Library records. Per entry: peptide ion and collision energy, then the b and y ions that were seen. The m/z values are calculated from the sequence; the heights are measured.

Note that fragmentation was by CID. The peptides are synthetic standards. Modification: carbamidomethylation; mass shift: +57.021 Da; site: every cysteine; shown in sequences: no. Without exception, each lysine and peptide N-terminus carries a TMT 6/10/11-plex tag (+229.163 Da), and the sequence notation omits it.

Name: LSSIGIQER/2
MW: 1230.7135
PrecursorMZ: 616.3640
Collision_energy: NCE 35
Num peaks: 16
175.119 6 y(1)
304.162 3 y(2)
343.254 32 b(1)
430.286 19 b(2)
432.220 6 y(3)
517.318 31 b(3)
545.304 5 y(4)
602.326 41 y(5)
630.402 22 b(4)
687.424 74 b(5)
715.410 16 y(6)
800.508 69 b(6)
802.442 31 y(7)
889.474 100 y(8)
928.567 37 b(7)
1057.609 50 b(8)

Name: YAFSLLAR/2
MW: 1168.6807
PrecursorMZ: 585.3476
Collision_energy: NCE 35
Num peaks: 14
175.119 22 y(1)
246.156 2 y(2)
359.240 5 y(3)
393.234 48 b(1)
464.271 34 b(2)
472.324 6 y(4)
559.356 18 y(5)
611.339 21 b(3)
698.371 39 b(4)
706.425 37 y(6)
777.462 85 y(7)
811.455 100 b(5)
924.539 83 b(6)
995.576 63 b(7)

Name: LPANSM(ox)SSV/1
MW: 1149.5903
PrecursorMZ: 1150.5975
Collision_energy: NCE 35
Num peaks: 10
343.254 4 b(1)
440.307 1 b(2)
511.344 4 b(3)
625.387 6 b(4)
640.261 2 y(6)
712.419 7 b(5)
808.351 100 y(8)
859.455 8 b(6)
946.487 7 b(7)
1033.519 10 b(8)

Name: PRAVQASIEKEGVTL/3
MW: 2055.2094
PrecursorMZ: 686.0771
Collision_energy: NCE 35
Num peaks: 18
233.150 6 y(2)
391.248 6 b(5)++
426.766 6 b(6)++
470.282 28 b(7)++
502.795 72 y(7)++
518.282 11 y(5)
526.824 17 b(8)++
559.337 50 y(8)++
591.346 33 b(9)++
638.372 6 y(10)++
769.975 44 b(10)++
834.496 39 b(11)++
863.007 56 b(12)++
875.540 17 y(6)
912.541 100 b(13)++
939.557 6 b(7)
963.065 6 b(14)++
1004.583 11 y(7)

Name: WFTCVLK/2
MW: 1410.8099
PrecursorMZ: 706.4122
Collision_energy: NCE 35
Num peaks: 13
374.733 3 y(4)++
376.276 43 y(1)
416.250 48 b(1)
489.360 38 y(2)
563.318 37 b(2)
588.428 22 y(3)
664.366 29 b(3)
748.459 36 y(4)
824.396 20 b(4)
849.507 70 y(5)
923.465 38 b(5)
996.575 100 y(6)
1036.549 42 b(6)

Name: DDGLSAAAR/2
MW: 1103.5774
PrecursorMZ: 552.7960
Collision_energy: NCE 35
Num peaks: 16
175.119 15 y(1)
246.156 7 y(2)
317.193 1 y(3)
345.197 27 b(1)
388.230 9 y(4)
460.224 86 b(2)
475.262 6 y(5)
517.246 17 b(3)
588.346 3 y(6)
630.330 13 b(4)
645.368 100 y(7)
717.362 13 b(5)
760.395 32 y(8)
788.399 24 b(6)
859.436 36 b(7)
930.473 36 b(8)

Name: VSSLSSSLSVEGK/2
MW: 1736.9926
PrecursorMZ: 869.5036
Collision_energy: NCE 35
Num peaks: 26
329.239 33 b(1)
376.276 3 y(1)
416.271 29 b(2)
433.297 100 y(2)
474.782 3 y(7)++
503.303 40 b(3)
562.340 62 y(3)
616.387 79 b(4)
618.356 2 y(10)++
661.408 42 y(4)
703.419 46 b(5)
748.440 95 y(5)
790.451 41 b(6)
861.524 34 y(6)
877.483 41 b(7)
948.556 45 y(7)
990.567 37 b(8)
1035.588 50 y(8)
1077.599 41 b(9)
1122.620 81 y(9)
1176.667 15 b(10)
1235.704 30 y(10)
1305.710 51 b(11)
1322.736 31 y(11)
1362.731 6 b(12)
1409.769 88 y(12)

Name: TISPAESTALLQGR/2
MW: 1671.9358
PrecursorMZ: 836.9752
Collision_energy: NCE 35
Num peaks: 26
331.218 31 b(1)
360.199 3 y(3)
444.302 37 b(2)
473.283 7 y(4)
487.767 5 y(9)++
531.334 55 b(3)
571.812 1 y(11)++
586.367 6 y(5)
628.387 2 b(4)
657.404 7 y(6)
671.870 3 y(13)++
699.424 34 b(5)
758.452 8 y(7)
845.484 34 y(8)
915.498 6 b(7)
974.527 17 y(9)
1016.546 6 b(8)
1045.564 7 y(10)
1087.583 14 b(9)
1142.616 100 y(11)
1200.667 18 b(10)
1229.648 75 y(12)
1313.751 11 b(11)
1342.733 35 y(13)
1441.810 4 b(12)
1498.831 7 b(13)

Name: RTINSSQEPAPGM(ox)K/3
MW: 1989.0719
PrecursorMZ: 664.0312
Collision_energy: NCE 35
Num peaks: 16
339.196 56 y(4)++
376.276 8 y(1)
423.241 20 y(6)++
508.788 12 b(7)++
523.311 4 y(2)
573.309 100 b(8)++
580.333 12 y(3)
600.403 4 b(3)
621.836 28 b(9)++
657.354 28 b(10)++
677.385 40 y(4)
748.422 4 y(5)
845.475 40 y(6)
1016.569 8 b(7)
1145.611 24 b(8)
1313.701 16 b(10)

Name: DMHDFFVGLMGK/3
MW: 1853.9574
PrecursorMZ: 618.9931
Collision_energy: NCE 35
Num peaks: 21
345.197 1 b(1)
364.665 3 b(4)++
376.276 17 y(1)
417.259 2 y(6)++
433.297 94 y(2)
438.200 12 b(5)++
490.794 4 y(7)++
511.734 33 b(6)++
561.268 57 b(7)++
564.338 50 y(3)
589.779 90 b(8)++
646.321 75 b(9)++
677.422 10 y(4)
711.841 100 b(10)++
728.323 1 b(4)
734.443 34 y(5)
740.352 12 b(11)++
833.512 6 y(6)
875.392 2 b(5)
980.580 1 y(7)
1022.460 2 b(6)

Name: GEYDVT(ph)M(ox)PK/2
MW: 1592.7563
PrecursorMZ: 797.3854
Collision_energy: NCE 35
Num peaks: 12
376.276 12 y(1)
416.234 16 b(2)
473.328 74 y(2)
579.298 10 b(3)
620.364 63 y(3)
694.325 100 b(4)
900.446 18 y(5)
974.407 2 b(6)
1015.473 3 y(6)
1121.442 7 b(7)
1178.537 4 y(7)
1307.579 1 y(8)